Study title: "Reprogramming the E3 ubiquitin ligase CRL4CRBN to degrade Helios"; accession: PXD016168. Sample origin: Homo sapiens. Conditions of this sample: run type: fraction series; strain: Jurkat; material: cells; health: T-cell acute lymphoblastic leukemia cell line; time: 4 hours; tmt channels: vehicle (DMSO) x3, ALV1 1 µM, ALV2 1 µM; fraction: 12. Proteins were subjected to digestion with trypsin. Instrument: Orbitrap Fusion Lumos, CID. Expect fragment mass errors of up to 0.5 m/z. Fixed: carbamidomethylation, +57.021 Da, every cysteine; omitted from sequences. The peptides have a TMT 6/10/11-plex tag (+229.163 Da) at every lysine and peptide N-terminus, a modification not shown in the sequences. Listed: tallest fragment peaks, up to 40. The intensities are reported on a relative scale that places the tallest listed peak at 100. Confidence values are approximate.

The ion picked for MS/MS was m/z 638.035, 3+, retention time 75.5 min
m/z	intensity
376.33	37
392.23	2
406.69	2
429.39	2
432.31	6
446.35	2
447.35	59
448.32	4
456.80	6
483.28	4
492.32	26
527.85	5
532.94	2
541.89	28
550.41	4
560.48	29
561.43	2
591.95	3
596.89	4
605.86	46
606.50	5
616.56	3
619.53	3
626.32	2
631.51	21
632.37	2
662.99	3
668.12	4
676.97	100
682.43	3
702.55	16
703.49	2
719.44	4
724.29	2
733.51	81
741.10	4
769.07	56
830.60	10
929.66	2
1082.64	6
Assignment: SDIHTEAVQAALAK (firm, 99%)
Formula: C78[13C]8H144N20[15N]2O26; Share of listed intensity explained: 91%; Bonds covered: 9 of 13
Assigned peaks:
376.33	37	y1
392.23	2	n/a
406.69	2	n/a
429.39	2	y2-H2O
432.31	6	b2
446.35	2	n/a
447.35	59	y2
448.32	4	y2 isotope
456.80	6	n/a
483.28	4	b7-H2O(2+)
492.32	26	b7(2+)
527.85	5	n/a
532.94	2	n/a
541.89	28	b8(2+)
550.41	4	n/a
560.48	29	y3
561.43	2	y3 isotope
591.95	3	n/a
596.89	4	b9-H2O(2+)
605.86	46	b9(2+)
606.50	5	n/a
616.56	3	n/a
619.53	3	n/a
626.32	2	n/a
631.51	21	y4
632.37	2	y4 isotope
662.99	3	n/a
668.12	4	n/a
676.97	100	b11(2+)
682.43	3	b4
702.55	16	y5
703.49	2	y5 isotope
719.44	4	n/a
724.29	2	n/a
733.51	81	b12(2+)
741.10	4	y12(2+)
769.07	56	b13(2+)
830.60	10	y6
929.66	2	y7
1082.64	6	b8